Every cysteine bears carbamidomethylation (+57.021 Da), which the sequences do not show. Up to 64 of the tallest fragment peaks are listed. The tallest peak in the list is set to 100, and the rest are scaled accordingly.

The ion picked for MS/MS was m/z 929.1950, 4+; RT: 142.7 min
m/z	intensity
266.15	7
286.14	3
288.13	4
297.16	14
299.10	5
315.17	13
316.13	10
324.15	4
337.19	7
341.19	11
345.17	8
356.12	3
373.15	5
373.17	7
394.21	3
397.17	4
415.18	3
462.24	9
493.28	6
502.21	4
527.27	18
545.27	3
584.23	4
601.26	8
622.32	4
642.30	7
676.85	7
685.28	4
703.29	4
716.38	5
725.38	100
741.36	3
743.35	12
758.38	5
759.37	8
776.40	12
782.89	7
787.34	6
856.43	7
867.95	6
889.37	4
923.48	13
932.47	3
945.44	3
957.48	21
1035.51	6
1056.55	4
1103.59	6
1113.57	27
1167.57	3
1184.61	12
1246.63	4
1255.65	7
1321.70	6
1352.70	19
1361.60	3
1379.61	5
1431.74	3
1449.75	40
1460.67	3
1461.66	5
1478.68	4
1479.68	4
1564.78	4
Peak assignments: 266.15 (internal PPA), 286.14 (internal VGE), 288.13 (internal WE-28), 297.16 (b(3)-18), 315.17 (b(3)), 316.13 (internal WE), 324.15 (internal WH), 337.19 (internal PPAA), 341.19 (y(3)), 373.15 (internal WEG), 394.21 (internal PPAAG), 415.18 (internal EGLD), 462.24 (b(4)), 493.28 (internal PPAAGV), 502.21 (internal WWE), 527.27 (y(4)), 545.27 (b(5)-18), 642.30 (y(5)), 676.85 (y(13)^2), 716.38 (y(14)-18^2), 725.38 (y(14)^2), 743.35 (y(6)), 758.38 (b(7)-18), 759.37 (b(7)-17), 776.40 (b(7)), 782.89 (y(15)^2), 856.43 (y(7)), 867.95 (y(17)^2), 932.47 (y(18)^2), 945.44 (b(9)-17), 957.48 (y(8)), 1056.55 (y(9)), 1113.57 (y(10)), 1184.61 (y(11)), 1255.65 (y(12)), 1352.70 (y(13)), 1361.60 (b(14)-18), 1379.61 (b(14)), 1431.74 (y(14)-18), 1449.75 (y(14)), 1460.67 (b(15)-18), 1461.66 (b(15)-17), 1478.68 (b(15)), 1479.68 (b(15) isotope), 1564.78 (y(15))
Candidate peptides:
- NTVFTNVGETSDGGVWWEGLDPPAAGVTLTDWHGK - 0.99
Mods: none
Theoretical neutral mass: 3712.7434 Da
Bonds covered: 20 of 34
Source protein: phosphoenolpyruvate carboxykinase (GTP) (pck2, A0A8C4DW15)
Residues the ladder does not order: N1-V3, T5-V7, G8-G14, G19-L20, H33-K35

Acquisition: Organism: Dicentrarchus labrax. Sample details: material: liver; time: 85 days of feeding. Cleaved with trypsin. Measured on Q Exactive.